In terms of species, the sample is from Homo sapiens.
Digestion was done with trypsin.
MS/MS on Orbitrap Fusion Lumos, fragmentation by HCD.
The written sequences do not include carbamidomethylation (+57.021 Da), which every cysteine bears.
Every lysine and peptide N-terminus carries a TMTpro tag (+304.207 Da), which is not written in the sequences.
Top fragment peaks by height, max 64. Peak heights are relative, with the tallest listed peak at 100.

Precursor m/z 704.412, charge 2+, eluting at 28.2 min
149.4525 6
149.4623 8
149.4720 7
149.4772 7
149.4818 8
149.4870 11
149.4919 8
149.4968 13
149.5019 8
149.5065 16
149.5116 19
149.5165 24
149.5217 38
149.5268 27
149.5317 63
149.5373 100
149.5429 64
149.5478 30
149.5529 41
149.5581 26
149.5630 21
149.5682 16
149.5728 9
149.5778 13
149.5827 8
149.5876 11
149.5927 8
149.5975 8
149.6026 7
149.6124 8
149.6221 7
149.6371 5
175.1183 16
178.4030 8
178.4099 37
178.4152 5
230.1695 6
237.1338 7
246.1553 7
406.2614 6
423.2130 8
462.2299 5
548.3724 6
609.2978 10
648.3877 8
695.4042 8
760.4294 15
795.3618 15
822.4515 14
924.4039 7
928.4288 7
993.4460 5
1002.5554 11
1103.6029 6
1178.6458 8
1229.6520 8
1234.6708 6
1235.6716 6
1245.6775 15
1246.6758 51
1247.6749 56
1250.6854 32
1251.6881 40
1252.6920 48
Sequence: TLESSIQGLR
Probability: 0.90
Modified residues: only the fixed ones
Share of listed intensity explained: 7%
Bond coverage: 4 of 9
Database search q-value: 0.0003
Organism: Homo sapiens
Annotated peaks: 175.1183 [y1] | 406.2614 [b1] | 648.3877 [b3] | 695.4042 [precursor-H2O^2] | 760.4294 [y7] | 822.4515 [b5] | 1002.5554 [y9]